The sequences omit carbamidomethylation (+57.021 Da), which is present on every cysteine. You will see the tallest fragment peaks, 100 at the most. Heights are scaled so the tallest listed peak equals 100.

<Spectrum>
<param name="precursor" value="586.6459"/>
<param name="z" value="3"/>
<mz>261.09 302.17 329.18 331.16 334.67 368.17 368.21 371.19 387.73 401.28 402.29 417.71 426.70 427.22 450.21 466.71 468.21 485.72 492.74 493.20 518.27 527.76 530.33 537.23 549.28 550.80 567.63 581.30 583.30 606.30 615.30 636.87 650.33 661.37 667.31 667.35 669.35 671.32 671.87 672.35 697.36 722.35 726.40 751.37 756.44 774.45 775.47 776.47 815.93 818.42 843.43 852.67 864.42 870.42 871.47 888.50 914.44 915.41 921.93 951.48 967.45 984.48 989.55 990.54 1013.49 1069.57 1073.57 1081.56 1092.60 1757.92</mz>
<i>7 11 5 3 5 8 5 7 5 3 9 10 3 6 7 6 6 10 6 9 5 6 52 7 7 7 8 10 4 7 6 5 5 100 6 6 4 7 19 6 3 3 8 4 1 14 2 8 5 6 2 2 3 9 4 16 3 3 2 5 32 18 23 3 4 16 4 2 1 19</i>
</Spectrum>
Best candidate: KDSHSLTTNIMEILR - confident
Modifications: none
Calculated mass: 1756.9142 Da
Bond coverage: 9 of 14
Source protein: Fibrinogen alpha chain (FGA, P02671)
Protein's organism: Homo sapiens
Peptide ends: one end was not made by the enzyme
Order not fixed by the main ion series: K1-S3, S5-L6, I13-R15
Labelled peaks: 401.28 [y3] | 530.33 [y4] | 661.37 [y5] | 774.45 [y6] | 387.73 [y6++] | 888.50 [y7] | 989.55 [y8] | 331.16 [b3] | 468.21 [b4] | 334.67 [b6++] | 870.42 [b8] | 984.48 [b9] | 492.74 [b9++] | 549.28 [b10++] | 756.44 [y6-H2O] | 871.47 [y7-NH3] | 1073.57 [y9-NH3] | 450.21 [b4-H2O] | 537.23 [b5-H2O] | 650.33 [b6-H2O] | 751.37 [b7-H2O] | 967.45 [b9-NH3] | 606.30 [b11-NH3++] | 1757.92 [precursor] | 302.17 [internal SLT] | 329.18 [internal TNI]

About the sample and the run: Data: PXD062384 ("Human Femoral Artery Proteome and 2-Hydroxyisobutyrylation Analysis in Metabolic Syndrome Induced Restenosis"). Origin (species): Homo sapiens. The peptides result from digestion with trypsin. Instrument: timsTOF Pro. These are deconvoluted peaks, so an ion of higher charge, the precursor included, can appear at its 1+ m/z.